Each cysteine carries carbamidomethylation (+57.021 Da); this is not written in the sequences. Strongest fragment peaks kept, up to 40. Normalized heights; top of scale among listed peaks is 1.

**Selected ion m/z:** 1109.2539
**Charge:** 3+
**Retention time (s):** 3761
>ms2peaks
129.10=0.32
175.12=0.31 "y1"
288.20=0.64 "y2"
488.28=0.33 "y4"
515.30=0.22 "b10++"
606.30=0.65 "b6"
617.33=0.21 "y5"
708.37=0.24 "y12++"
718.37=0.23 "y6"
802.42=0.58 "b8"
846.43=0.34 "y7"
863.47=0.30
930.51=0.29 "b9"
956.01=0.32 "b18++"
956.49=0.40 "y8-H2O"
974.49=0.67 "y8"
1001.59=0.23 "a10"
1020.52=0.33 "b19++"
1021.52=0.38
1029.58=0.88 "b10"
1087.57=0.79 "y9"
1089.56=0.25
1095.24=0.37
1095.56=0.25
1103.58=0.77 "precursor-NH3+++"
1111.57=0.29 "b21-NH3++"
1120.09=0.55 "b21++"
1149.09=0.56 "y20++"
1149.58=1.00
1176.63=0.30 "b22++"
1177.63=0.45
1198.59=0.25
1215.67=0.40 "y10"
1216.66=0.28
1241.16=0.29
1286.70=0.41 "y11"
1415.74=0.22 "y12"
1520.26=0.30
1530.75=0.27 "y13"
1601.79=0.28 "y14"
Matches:
* RAASGYPVKVPLEVQEADEAKLQQTEAELR - 0.99
Mass error: +2.6 ppm
Intensity explained: 72%
Bond coverage: 17 of 29
Source protein: Valine--tRNA ligase (VARS1, P26640)
Organism: Homo sapiens

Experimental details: The sample under study is from Homo sapiens. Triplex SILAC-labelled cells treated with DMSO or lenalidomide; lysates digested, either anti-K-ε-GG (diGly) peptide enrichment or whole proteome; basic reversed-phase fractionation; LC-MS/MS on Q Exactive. Sample conditions: extract: whole proteome; method: triplex SILAC (light/medium/heavy), basic reversed-phase fractionation, Q Exactive; silac mix: light DMSO, medium lenalidomide 1 uM, heavy lenalidomide 10 uM; fraction: 01. Digested with trypsin. MS/MS fragmentation: HCD.